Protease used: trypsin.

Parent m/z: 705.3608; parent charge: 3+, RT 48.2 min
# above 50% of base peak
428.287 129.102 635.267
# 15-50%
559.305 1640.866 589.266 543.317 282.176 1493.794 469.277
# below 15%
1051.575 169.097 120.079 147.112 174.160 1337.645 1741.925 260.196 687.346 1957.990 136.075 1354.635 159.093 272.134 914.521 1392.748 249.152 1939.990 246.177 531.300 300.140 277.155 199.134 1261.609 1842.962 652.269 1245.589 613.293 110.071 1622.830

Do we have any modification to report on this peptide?
No reportable modification.

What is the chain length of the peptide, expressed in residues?
19 amino acid residues.

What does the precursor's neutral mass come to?
With 1.00728 as the proton mass, (m/z − 1.00728) × 3 = 2113.061 Da.

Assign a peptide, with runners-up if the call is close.
1. GVDTTFTNNLHEELPSLVK	99%

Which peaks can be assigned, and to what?
110.071,immonium H
120.079,immonium F
129.102,a2
147.112,y1
428.287,y4-H2O
914.521,y8
1051.575,y9
1392.748,y12
1493.794,y13
1640.866,y14
1741.925,y15
1842.962,y16
1939.990,y17-H2O
1957.990,y17